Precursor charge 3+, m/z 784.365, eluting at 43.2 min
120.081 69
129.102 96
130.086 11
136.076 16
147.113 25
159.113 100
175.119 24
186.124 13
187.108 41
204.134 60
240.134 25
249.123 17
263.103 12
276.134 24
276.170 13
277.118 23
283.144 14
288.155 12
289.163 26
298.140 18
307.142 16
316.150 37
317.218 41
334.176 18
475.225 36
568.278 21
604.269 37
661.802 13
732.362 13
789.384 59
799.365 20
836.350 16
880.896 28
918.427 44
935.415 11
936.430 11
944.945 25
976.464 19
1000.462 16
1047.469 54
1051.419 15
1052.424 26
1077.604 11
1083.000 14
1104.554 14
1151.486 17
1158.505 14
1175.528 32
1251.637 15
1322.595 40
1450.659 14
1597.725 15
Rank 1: SVFEKYFQFQEEGKEGENR (prob. 0.99)
Mods: none
Intensity explained: 63%
Bond coverage: 16 of 18
Organism: Homo sapiens
Residues whose order the peaks leave open: S1-V2, G16-E17
Interpreted peaks:
ion	m/z
y1	175.119
y2	289.163
y4	475.225
y5	604.269
y6	732.362
y7	789.384
y8	918.427
y9	1047.469
y10	1175.528
y11	1322.595
y11^2	661.802
y12	1450.659
y13	1597.725
y13^2	799.365
y14^2	880.896
y15^2	944.945
y17^2	1083.000
b2	187.108
b3	334.176
y10-NH3	1158.505
y15-NH3^2	936.430
y16-H2O^2	1000.462
a2	159.113
internal GK	186.124
internal FE-CO	249.123
internal FQ	276.134
internal FE	277.118
internal FEKY	568.278
imm(F)	120.081
imm(Y)	136.076

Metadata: Material from Homo sapiens was analysed. Experimental condition: clinical group: histologically normal; time: adult; material: natural killer cells; extract: basic reversed-phase peptide fractionation; method: basic reversed-phase fractionation, LTQ Orbitrap Elite; fraction: 17. Fragmentation method: HCD.